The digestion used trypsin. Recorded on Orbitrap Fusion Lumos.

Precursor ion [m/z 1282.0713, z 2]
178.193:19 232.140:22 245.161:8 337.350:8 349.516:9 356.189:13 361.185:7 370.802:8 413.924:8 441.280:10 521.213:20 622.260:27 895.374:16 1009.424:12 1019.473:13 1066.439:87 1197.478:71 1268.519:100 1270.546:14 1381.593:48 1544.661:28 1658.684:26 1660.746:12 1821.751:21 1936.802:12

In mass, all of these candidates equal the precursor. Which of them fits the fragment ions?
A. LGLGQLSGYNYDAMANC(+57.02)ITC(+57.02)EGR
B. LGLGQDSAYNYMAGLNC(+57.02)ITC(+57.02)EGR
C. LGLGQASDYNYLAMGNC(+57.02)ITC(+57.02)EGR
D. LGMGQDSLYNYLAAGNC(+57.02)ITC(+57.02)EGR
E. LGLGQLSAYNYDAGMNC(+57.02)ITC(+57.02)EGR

C (LGLGQASDYNYLAMGNC(+57.02)ITC(+57.02)EGR).

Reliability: 99%
Ion assignments:
232.140	y2
361.185	y3
521.213	y4
622.260	y5
895.374	y7
1009.424	y8
1066.439	y9
1197.478	y10
1268.519	y11
1381.593	y12
1544.661	y13
1658.684	y14
1821.751	y15
1936.802	y16
1019.473	b10